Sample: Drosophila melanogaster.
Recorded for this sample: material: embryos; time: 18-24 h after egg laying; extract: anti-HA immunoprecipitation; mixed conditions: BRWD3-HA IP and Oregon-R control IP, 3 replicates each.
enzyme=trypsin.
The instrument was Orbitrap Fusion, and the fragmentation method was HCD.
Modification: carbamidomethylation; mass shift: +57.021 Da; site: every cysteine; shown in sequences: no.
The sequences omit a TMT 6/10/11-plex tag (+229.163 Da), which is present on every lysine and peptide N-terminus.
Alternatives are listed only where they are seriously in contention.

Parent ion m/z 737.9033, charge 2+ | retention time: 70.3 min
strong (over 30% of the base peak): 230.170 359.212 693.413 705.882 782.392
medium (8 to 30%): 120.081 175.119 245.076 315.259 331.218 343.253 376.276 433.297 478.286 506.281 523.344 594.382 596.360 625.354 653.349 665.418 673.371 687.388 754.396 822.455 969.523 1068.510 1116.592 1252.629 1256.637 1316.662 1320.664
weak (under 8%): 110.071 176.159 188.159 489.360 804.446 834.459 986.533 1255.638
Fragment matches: y_1 (376.28), y_2 (433.30), y_3 (596.36), y_4 (693.41), y_5 (822.46), y_6 (969.52), y_7 (1116.59), b_1 (359.21), b_2 (506.28), b_3 (653.35), b_4 (782.39), y_5-H2O (804.45), a_1 (331.22), a_2 (478.29), a_3 (625.35), a_4 (754.40), imm F (120.08), intact tag (230.17)
Likeliest peptide: EFFEPYGK
Estimated confidence: confident, 99%
Next best: -
Elemental formula: C66[13C]8H105N11[15N]2O18
Calculated mass: 1473.7910 Da
Precursor mass error: +0.7 ppm
Share of listed intensity explained: 65%
Cleavages seen: 7 of 7
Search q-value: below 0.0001
Organism: Drosophila melanogaster
Residues whose order the peaks leave open: none